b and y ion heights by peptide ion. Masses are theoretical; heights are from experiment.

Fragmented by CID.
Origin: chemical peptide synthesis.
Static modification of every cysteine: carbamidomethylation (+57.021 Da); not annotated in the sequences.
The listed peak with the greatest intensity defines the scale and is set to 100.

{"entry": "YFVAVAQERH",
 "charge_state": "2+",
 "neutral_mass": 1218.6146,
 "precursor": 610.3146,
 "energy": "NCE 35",
 "peak_list": [[311.14, 41, "b2"], [312.18, 16, "y2"], [370.20, 5, "y6(2+)"], [405.71, 9, "y7(2+)"], [410.21, 24, "b3"], [441.22, 13, "y3"], [455.25, 47, "y8(2+)"], [481.24, 28, "b4"], [528.78, 11, "y9(2+)"], [532.78, 2, "b9(2+)"], [569.28, 31, "y4"], [580.31, 15, "b5"], [640.32, 100, "y5"], [651.35, 7, "b6"], [739.38, 54, "y6"], [779.41, 3, "b7"], [810.42, 68, "y7"], [908.45, 5, "b8"], [909.49, 35, "y8"], [1064.55, 40, "b9"]]}

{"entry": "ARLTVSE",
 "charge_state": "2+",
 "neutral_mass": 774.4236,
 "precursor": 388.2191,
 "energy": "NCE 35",
 "peak_list": [[148.06, 33, "y1"], [228.15, 5, "b2"], [235.09, 72, "y2"], [314.69, 6, "b6(2+)"], [334.16, 7, "y3"], [341.23, 2, "b3"], [435.21, 2, "y4"], [442.28, 11, "b4"], [541.35, 100, "b5"], [548.29, 7, "y5"], [628.38, 71, "b6"]]}

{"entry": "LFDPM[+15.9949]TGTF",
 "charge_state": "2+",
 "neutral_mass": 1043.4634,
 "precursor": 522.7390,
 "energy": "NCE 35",
 "peak_list": [[166.09, 71, "y1"], [261.16, 29, "b2"], [376.19, 57, "b3"], [425.20, 86, "y4"], [620.27, 71, "b5"], [669.29, 43, "y6"], [721.32, 14, "b6"], [784.32, 14, "y7"], [879.39, 100, "b8"]]}

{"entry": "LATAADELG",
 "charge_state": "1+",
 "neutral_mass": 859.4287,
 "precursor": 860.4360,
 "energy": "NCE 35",
 "peak_list": [[428.25, 3, "b5"], [504.23, 1, "y5"], [543.28, 7, "b6"], [575.27, 3, "y6"], [672.32, 29, "b7"], [676.31, 8, "y7"], [747.35, 1, "y8"], [785.40, 100, "b8"]]}

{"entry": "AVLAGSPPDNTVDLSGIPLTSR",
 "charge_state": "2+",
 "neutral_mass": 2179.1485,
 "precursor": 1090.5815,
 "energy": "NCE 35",
 "peak_list": [[363.20, 1, "y3"], [499.29, 3, "b6"], [573.34, 63, "y5"], [686.42, 2, "y6"], [743.44, 10, "y7"], [744.39, 3, "y14(2+)"], [830.47, 15, "y8"], [841.44, 100, "y16(2+)"], [884.96, 7, "y17(2+)"], [913.47, 6, "y18(2+)"], [922.46, 1, "b10"], [943.56, 8, "y9"], [948.99, 5, "y19(2+)"], [1005.53, 5, "y20(2+)"], [1023.51, 2, "b11"], [1058.58, 14, "y10"], [1122.58, 2, "b12"], [1157.65, 4, "y11"], [1237.61, 2, "b13"], [1258.70, 3, "y12"], [1350.69, 5, "b14"], [1372.74, 4, "y13"], [1437.72, 4, "b15"], [1494.74, 1, "b16"], [1584.82, 4, "y15"], [1607.83, 29, "b17"], [1681.88, 18, "y16"], [1768.91, 1, "y17"], [1825.93, 2, "y18"]]}